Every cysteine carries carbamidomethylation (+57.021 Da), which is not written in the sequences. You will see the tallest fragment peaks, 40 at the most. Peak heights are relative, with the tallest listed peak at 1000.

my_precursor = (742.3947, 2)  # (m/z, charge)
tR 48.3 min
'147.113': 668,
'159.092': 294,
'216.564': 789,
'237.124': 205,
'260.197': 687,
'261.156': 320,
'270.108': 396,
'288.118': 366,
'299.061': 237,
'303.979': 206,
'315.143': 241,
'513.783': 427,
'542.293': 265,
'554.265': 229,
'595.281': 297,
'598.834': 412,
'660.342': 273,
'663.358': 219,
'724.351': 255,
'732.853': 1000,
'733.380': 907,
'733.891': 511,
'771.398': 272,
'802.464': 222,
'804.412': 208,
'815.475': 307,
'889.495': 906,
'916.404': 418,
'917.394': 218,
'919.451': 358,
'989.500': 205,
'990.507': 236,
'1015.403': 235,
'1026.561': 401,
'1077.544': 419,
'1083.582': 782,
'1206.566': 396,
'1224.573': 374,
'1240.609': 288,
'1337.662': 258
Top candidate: ASELGHSLNESVLK
Assignment confidence: 99%
Mods: none
Formula: C63H106N18O23
Calculated mass: 1482.7678 Da
Share of listed intensity explained: 54%
From protein: ADP-ribosylation factor GTPase-activating protein 1 (ARFGAP1, F1MI54)
Organism: Bos taurus
Peaks accounted for:
'147.113': 668 = y1+,
'159.092': 294 = unassigned,
'216.564': 789 = unassigned,
'237.124': 205 = unassigned,
'260.197': 687 = y2+,
'261.156': 320 = unassigned,
'270.108': 396 = b3-H2O+,
'288.118': 366 = b3+,
'299.061': 237 = unassigned,
'303.979': 206 = unassigned,
'315.143': 241 = unassigned,
'513.783': 427 = y9++,
'542.293': 265 = y10++,
'554.265': 229 = b11-H2O++,
'595.281': 297 = b6+,
'598.834': 412 = y11++,
'660.342': 273 = b13-H2O++,
'663.358': 219 = y12++,
'724.351': 255 = unassigned,
'732.853': 1000 = unassigned,
'733.380': 907 = precursor-H2O++,
'733.891': 511 = unassigned,
'771.398': 272 = unassigned,
'802.464': 222 = y7+,
'804.412': 208 = unassigned,
'815.475': 307 = unassigned,
'889.495': 906 = y8+,
'916.404': 418 = unassigned,
'917.394': 218 = unassigned,
'919.451': 358 = unassigned,
'989.500': 205 = unassigned,
'990.507': 236 = unassigned,
'1015.403': 235 = unassigned,
'1026.561': 401 = y9+,
'1077.544': 419 = unassigned,
'1083.582': 782 = y10+,
'1206.566': 396 = b12-H2O+,
'1224.573': 374 = b12+,
'1240.609': 288 = unassigned,
'1337.662': 258 = b13+

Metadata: Taxon: Bos taurus. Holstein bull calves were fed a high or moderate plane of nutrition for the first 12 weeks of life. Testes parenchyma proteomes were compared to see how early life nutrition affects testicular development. Experimental condition: material: testes parenchyma. Digestion protease: trypsin. Instrument used: Q Exactive. Fragmentation used: HCD.